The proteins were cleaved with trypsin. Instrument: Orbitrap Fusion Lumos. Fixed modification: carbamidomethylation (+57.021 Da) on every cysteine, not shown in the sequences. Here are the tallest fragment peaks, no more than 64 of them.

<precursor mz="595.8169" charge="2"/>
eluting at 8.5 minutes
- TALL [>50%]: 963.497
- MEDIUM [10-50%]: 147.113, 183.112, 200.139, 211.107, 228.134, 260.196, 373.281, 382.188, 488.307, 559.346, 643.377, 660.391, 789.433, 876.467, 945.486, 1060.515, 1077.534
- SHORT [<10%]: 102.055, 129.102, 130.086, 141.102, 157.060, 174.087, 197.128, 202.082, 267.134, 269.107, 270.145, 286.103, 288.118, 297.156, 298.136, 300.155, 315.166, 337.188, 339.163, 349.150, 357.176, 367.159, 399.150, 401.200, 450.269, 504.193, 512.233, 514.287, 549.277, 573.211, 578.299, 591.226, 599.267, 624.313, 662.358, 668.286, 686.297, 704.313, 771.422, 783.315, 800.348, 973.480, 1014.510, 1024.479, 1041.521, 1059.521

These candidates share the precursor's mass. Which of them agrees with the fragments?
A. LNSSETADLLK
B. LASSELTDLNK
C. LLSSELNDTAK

A, peptide LNSSETADLLK. Totals of matched b and y ions: 12 for A, 2 for B and 4 for C.

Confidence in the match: almost certain, 99%
Fragment ions:
102.055 E immonium
129.102 y1-H2O
130.086 y1-NH3
147.113 y1
174.087 int. NS-CO
200.139 a2
202.082 int. NS
211.107 b2-NH3
228.134 b2
260.196 y2
288.118 int. TAD
297.156 b3-H2O
298.136 b3-NH3
300.155 int. ADL
315.166 b3
373.281 y3
401.200 int. TADL
488.307 y4
559.346 y5
660.391 y6
686.297 b7-NH3
771.422 y7-H2O
789.433 y7
800.348 b8-H2O
876.467 y8
945.486 y9-H2O
963.497 y9
1059.521 y10-H2O
1060.515 y10-NH3
1077.534 y10